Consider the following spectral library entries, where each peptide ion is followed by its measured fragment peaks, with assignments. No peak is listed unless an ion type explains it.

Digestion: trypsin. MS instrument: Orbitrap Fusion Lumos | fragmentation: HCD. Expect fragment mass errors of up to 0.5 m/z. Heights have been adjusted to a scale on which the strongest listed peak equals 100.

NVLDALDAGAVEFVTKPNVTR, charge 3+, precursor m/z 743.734
186.13 100 (a2)
214.13 51 (b2)
327.20 17 (b3)
357.24 26 (y3-H2O)
513.27 14 (b5)
531.31 33 (y9++)
586.41 79 (y5)
587.40 29 (y5 13C)
645.54 22 (y11++)
696.43 15 (y6-H2O)
709.61 32 (y13++)
714.39 25 (y6)
802.64 60 (y15++)
815.50 46 (y7)
816.49 19 (y7 13C)
859.11 39 (y16++)
869.45 76 (b9)
870.42 31 (b9 13C)
894.74 27 (y17++)
914.64 37 (y8)
952.23 57 (y18++)
1008.80 54 (y19++)
1044.63 20 (y9-NH3)
1061.66 33 (y9)
1062.63 23 (y9 13C)
1190.69 46 (y10)
1191.68 37 (y10 13C)
1289.77 35 (y11)
1290.76 22 (y11 13C)
1417.85 24 (y13)
1418.81 20 (y13 13C)
Confidence: high

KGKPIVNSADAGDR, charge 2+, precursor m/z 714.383
175.10 9 (y1)
186.17 9 (b2)
296.24 2 (b3-H2O)
297.25 3 (b3-NH3)
314.30 22 (b3)
347.24 2 (y3)
418.20 24 (y4)
419.12 4 (y4 13C)
524.43 5 (b5)
533.34 3 (y5)
558.01 15 (y11++)
586.39 4 (y6-H2O)
604.44 2 (y6)
622.14 17 (y12++)
623.44 6 (b6)
624.41 2 (b6 13C)
691.33 7 (y7)
692.37 2 (y7 13C)
705.38 3 (parent-H2O++)
706.14 14 (parent-NH3++)
737.54 2 (b7)
805.41 19 (y8)
806.34 6 (y8 13C)
904.48 21 (y9)
905.49 8 (y9 13C)
1010.60 11 (b10)
1011.63 5 (b10 13C)
1017.54 8 (y10)
1018.54 4 (y10 13C)
1097.54 4 (y11-NH3)
1098.60 2 (y11-NH3 13C)
1114.62 100 (y11)
1115.59 50 (y11 13C)
1253.71 4 (b13)
1254.65 3 (b13 13C)
1299.70 6 (y13)
1300.72 4 (y13 13C)
Confidence: high

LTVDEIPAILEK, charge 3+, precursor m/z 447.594
215.18 31 (b2)
335.67 61 (y6++)
389.29 24 (y3)
429.19 53 (b4)
502.37 25 (y4)
558.28 15 (b5)
573.37 32 (y5)
574.34 15 (y5 13C)
670.47 100 (y6)
Confidence: high

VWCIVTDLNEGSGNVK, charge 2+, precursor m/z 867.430
159.14 6 (imm. W)
246.22 2 (y2)
258.16 27 (a2)
286.22 48 (b2)
360.23 3 (y3)
389.23 71 (b3)
390.21 9 (b3 13C)
417.32 13 (y4)
474.30 17 (a4)
486.31 2 (y5-H2O)
502.31 19 (b4)
503.34 4 (b4 13C)
504.34 9 (y5)
543.31 3 (y6-H2O)
544.32 4 (y6-NH3)
561.39 27 (y6)
562.32 5 (y6 13C)
573.37 6 (a5)
601.43 5 (b5)
672.39 7 (y7-H2O)
690.45 15 (y7)
691.41 3 (y7 13C)
702.54 2 (b6)
787.43 6 (y8-NH3)
788.40 2 (y8-NH3 13C)
804.47 27 (y8)
805.40 9 (y8 13C)
817.53 2 (b7)
900.57 3 (y9-NH3)
917.57 31 (y9)
918.51 10 (y9 13C)
1014.50 2 (y10-H2O)
1015.57 3 (y10-NH3)
1032.56 35 (y10)
1033.56 11 (y10 13C)
1115.60 6 (y11-H2O)
1116.59 8 (y11-NH3)
1133.63 100 (y11)
1134.61 44 (y11 13C)
1214.62 5 (y12-H2O)
1232.69 61 (y12)
1233.65 29 (y12 13C)
1327.71 2 (y13-H2O)
1345.78 18 (y13)
1346.79 10 (y13 13C)
1430.72 4 (y14-H2O)
1448.77 51 (y14)
1449.73 30 (y14 13C)
Confidence: high